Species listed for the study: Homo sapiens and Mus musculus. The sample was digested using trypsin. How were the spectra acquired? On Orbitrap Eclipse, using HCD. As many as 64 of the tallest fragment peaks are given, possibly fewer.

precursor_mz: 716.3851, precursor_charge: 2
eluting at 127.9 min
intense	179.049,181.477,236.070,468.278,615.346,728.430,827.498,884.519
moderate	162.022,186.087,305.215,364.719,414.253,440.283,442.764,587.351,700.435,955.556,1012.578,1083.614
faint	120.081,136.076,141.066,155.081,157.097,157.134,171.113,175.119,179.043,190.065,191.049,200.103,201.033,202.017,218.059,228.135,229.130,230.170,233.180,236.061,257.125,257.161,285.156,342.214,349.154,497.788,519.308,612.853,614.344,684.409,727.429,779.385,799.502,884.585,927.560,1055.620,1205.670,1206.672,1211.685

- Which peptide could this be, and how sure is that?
  [+304.2071]-YFLVGAGAIGC[+57.0215]
Conf.: 99%
Could also be: nothing close

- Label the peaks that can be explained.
  y1 179.049
y2 236.070
y3 349.154
b1 468.278
b2 615.346
b3 728.430
b4 827.498
b5 884.519
b6 955.556
b7 1012.578
b8 1083.614
y2-H2O 218.059
a1 440.283
a2 587.351
a3 700.435
a4 799.502
a6 927.560
a8 1055.620
internal VG 157.097
internal IG 171.113
internal GAG 186.087
internal AGA 200.103
internal VGA 228.135
internal GAGA 257.125
internal VGAG 285.156
Imm-F 120.081
Imm-Y 136.076
intact tag 305.215

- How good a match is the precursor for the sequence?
  We calculate m/z 716.3849, so the error is +0.3 ppm.

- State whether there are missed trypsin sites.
  Zero missed sites.

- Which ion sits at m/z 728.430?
  m/z 728.430 = b3; the first 3 residues (YFL), charge 1+.